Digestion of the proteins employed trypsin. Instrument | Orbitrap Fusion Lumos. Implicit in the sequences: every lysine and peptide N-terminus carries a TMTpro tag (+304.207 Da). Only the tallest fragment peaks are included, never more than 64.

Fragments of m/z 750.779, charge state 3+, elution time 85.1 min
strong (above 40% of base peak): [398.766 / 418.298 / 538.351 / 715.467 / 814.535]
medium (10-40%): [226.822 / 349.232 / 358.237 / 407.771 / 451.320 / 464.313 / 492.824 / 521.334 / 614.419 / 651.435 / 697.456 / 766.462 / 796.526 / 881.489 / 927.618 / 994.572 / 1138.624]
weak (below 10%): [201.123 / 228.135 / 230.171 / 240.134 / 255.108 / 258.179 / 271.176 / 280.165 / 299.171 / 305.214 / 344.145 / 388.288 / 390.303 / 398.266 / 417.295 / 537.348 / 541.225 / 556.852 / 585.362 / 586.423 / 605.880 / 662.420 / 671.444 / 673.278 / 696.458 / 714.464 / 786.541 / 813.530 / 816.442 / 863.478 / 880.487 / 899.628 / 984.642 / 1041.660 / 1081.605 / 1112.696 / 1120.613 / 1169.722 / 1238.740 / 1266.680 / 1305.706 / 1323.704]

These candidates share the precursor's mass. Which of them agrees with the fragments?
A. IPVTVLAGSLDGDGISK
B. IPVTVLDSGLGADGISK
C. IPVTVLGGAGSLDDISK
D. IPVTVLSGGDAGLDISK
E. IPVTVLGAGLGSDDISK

IPVTVLGGAGSLDDISK, labeled C. Series b and y, matched ions: 9 for A, 9 for B, 19 for C, 10 for D and 15 for E.

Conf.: 99%
Ion assignments: 201.123 -> internal VT | 228.135 -> internal LGG | 299.171 -> internal LGGA | 305.214 -> cleaved tag | 344.145 -> internal LDD | 390.303 -> a1 | 418.298 -> b1 | 451.320 -> y1 | 538.351 -> y2 | 586.423 -> a3 | 614.419 -> b3 | 651.435 -> y3 | 697.456 -> b4-H2O | 715.467 -> b4 | 766.462 -> y4 | 786.541 -> a5 | 796.526 -> b5-H2O | 814.535 -> b5 | 863.478 -> y5-H2O | 881.489 -> y5 | 899.628 -> a6 | 927.618 -> b6 | 984.642 -> b7 | 994.572 -> y6 | 1041.660 -> b8 | 1081.605 -> y7 | 1112.696 -> b9 | 1120.613 -> y8-H2O | 1138.624 -> y8 | 1169.722 -> b10 | 1238.740 -> b11-H2O | 1266.680 -> y10 | 1305.706 -> y11-H2O | 1323.704 -> y11